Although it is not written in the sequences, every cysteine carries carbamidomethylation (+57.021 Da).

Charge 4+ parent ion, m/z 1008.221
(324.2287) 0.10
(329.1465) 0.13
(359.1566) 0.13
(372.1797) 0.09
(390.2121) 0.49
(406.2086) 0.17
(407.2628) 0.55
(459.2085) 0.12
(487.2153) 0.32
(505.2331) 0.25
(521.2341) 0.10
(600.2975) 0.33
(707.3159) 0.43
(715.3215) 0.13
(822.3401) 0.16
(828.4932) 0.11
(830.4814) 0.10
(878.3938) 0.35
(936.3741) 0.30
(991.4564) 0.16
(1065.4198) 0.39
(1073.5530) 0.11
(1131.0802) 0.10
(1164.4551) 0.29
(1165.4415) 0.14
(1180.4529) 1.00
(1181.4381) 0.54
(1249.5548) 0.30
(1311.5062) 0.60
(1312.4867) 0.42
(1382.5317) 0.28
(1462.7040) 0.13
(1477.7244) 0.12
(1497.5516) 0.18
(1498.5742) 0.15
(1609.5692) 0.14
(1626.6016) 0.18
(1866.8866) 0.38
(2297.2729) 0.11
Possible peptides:
1. SAAEQIDYIEELVNKYPIITIEDAMDENDWDGW(ox)K | 60%
2. SAAEQIDYIEELVNKYPIITIEDAMDENDW(ox)DGWK | 40%
The site of the modification is ambiguous.
Protein: Enolase (eno, Q8DTS9)
Precursor neutral mass: 4028.855 Da
Peak annotations, taking the likeliest candidate:
- PII internal, 324.2287
- AEQ internal, 329.1465
- b_4, 359.1566
- y_3, 406.2086
- TIED internal, 459.2085
- b_5, 487.2153
- y_4, 521.2341
- b_6, 600.2975
- y_5, 707.3159
- b_7, 715.3215
- y_6, 822.3401
- b_8, 878.3938
- y_7, 936.3741
- b_9, 991.4564
- y_8, 1065.4198
- y_9, 1180.4529
- b_11, 1249.5548
- y_10, 1311.5062
- y_11, 1382.5317
- y_12, 1497.5516
- y_13-NH3, 1609.5692
- y_13, 1626.6016
- b_16, 1866.8866

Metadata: Species sampled: Streptococcus mutans serotype C. Sample conditions: material: cytoplasmic membrane; medium: Terleckyj defined medium; genotype: sfp deletion. Protease: trypsin. Note that the instrument was Q Exactive HF.